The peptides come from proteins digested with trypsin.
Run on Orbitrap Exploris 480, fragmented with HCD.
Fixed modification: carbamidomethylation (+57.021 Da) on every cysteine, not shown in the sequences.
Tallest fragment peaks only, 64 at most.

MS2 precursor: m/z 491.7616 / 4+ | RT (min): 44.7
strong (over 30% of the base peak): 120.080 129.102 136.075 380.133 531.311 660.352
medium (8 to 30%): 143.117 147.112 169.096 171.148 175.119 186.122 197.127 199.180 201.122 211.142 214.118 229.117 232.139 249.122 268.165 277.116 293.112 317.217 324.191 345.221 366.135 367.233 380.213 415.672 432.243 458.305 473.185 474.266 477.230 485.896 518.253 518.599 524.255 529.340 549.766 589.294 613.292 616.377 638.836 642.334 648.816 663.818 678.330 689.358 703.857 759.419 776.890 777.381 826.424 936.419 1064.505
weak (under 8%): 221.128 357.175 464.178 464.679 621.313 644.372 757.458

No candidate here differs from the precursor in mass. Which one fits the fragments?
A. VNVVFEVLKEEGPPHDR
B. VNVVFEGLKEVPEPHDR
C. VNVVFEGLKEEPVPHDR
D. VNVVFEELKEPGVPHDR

Answer: A
The number of matched b and y ions is 12 for A, 7 for B, 7 for C and 7 for D.

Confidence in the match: very high, 99%
Peak labels:
mz,ion
120.080,imm. F
175.119,y1+
186.122,a2+
214.118,b2+
518.253,y13+++
524.255,y4+
589.294,y10++
621.313,y5+
638.836,y11++
678.330,y6+
776.890,y13++
826.424,y14++
936.419,y8+
1064.505,y9+